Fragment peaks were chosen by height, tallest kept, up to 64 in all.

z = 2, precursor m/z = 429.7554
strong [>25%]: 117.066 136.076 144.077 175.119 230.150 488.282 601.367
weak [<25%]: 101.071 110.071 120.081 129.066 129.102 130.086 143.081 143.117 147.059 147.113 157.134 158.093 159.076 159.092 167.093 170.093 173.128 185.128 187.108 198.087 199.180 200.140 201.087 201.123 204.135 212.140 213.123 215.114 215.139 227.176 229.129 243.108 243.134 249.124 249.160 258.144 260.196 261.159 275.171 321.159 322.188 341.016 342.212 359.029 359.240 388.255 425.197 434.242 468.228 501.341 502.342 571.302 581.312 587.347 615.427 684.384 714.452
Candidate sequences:
1. (+57.02)-SLLELAR, probability 80%
2. something else, probability 20%
Explained peaks: 117.066 -> a1; 158.093 -> y1-NH3; 175.119 -> y1; 229.129 -> y2-NH3; 230.150 -> a2; 258.144 -> b2; 342.212 -> y3-NH3; 359.240 -> y3; 488.282 -> y4; 601.367 -> y5; 714.452 -> y6

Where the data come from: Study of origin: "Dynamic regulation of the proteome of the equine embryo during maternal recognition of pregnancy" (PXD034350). The sample was sourced from Equus caballus. The sample: material: embryo (conceptus). Enzyme: trypsin. The mass spectrometer used was Q Exactive HF, with HCD as the fragmentation method.